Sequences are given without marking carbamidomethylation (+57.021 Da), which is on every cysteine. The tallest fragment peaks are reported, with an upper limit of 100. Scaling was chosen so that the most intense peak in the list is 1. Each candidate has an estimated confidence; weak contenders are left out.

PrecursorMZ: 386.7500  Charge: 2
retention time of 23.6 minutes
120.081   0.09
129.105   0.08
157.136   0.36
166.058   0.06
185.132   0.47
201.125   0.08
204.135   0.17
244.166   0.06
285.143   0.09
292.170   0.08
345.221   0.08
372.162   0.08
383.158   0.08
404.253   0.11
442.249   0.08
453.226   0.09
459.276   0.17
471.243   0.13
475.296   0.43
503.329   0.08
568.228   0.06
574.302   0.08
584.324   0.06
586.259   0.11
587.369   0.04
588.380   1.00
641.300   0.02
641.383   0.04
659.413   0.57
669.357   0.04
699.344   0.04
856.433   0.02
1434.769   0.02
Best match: LALASIGK (70%); else LAIASIGK (30%)
Fragment annotation (best match): 204.135 [y2]; 404.253 [y4]; 475.296 [y5]; 588.380 [y6]; 659.413 [y7]; 185.132 [b2]; 129.105 [y1-H2O]; 157.136 [a2]; 201.125 [internal SI]

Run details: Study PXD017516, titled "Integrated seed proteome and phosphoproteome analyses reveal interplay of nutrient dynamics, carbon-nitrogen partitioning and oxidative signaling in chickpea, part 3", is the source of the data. Sample source (organism): Cicer arietinum. Digest: trypsin. Measured on TripleTOF 6600.